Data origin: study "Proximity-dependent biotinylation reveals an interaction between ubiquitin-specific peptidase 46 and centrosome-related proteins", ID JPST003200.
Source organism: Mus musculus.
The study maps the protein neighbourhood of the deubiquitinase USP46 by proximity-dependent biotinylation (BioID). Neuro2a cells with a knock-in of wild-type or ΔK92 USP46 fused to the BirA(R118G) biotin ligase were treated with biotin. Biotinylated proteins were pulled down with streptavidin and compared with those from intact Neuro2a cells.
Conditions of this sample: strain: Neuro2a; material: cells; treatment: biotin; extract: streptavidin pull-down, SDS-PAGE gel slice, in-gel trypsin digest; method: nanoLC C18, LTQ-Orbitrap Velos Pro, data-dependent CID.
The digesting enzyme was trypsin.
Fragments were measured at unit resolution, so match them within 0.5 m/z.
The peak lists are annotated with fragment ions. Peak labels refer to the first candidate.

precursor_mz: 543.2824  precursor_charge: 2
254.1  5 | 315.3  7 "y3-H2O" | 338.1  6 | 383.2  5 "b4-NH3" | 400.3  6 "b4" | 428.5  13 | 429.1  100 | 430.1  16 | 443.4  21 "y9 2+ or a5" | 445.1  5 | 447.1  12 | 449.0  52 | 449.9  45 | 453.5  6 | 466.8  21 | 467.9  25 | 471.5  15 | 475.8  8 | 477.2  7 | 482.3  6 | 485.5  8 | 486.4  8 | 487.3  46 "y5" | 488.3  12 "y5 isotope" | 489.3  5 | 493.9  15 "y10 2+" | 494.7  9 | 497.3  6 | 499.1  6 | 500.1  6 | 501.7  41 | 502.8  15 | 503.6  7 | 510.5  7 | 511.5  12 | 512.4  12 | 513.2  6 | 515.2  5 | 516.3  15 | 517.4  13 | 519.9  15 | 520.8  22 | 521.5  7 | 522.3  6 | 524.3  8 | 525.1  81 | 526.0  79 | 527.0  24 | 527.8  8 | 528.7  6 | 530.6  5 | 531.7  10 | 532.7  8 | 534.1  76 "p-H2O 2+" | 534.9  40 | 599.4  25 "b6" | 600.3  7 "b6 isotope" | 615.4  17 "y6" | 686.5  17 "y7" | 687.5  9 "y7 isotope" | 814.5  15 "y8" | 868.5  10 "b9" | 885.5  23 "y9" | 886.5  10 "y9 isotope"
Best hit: VTAQAQPGDAK 0.99
PTMs: none; Molecular formula: C45H76N14O17; Monoisotopic mass: 1084.5513 Da; Precursor error: -1.0 ppm; Intensity explained: 27%; Cleavages seen: 7 of 10; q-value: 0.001; Organism: Mus musculus; Neutral mass: 1084.550 Da